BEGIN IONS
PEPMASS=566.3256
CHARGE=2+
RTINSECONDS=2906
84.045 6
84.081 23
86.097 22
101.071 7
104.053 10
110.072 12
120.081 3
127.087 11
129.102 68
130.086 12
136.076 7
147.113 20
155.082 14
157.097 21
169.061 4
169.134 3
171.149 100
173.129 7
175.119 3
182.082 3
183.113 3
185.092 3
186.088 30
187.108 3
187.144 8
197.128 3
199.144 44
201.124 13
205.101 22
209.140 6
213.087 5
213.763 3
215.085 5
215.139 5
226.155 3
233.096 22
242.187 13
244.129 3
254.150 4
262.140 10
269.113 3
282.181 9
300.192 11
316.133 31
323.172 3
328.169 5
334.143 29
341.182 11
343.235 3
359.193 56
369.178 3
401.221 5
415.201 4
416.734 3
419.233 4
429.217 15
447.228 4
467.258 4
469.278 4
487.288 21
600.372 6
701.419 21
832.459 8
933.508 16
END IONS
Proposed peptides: {"VVTMTIKPDK": "very strong, 99%"}
PTMs: none
Error: -0.3 ppm
Protein's organism: Staphylococcus aureus
Observed mass: 1130.637 Da
Order taken from the database: none
Assignments:
ion	m/z
a2	171.15
y1-18	129.10
y3	359.19
b2	199.14
int TMT-18	316.13
int TMT	334.14
imm K-17	84.08
int TM-28	205.10
int TM	233.10
imm L/I	86.10
y6	701.42
y4	487.29
y1	147.11
y8	933.51
int VT	201.12
int IK	242.19
y1-17	130.09
b3	300.19
y3-18	341.18
y2	262.14
imm M	104.05
b3-18	282.18
y7	832.46
int TI-28	187.14
int VT-28	173.13
y5	600.37
int PD	213.09
int TI	215.14
int TM-18	215.09
int TMTI	447.23
y4-18	469.28
y8^2+	467.26
int PD-28	185.09
int TI-18	197.13
y2-18	244.13
int TIK	343.24
int KP	226.16
y7^2+	416.73
int VT-18	183.11

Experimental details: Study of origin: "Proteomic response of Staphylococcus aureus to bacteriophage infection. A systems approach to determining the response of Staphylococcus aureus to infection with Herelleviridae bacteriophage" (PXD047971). Sample origin: Staphylococcus aureus. Sample conditions: strain: SA191REV (sequence type 239); material: cells; medium: LB. Digestion of the proteins employed trypsin. Instrument of acquisition: Q Exactive HF.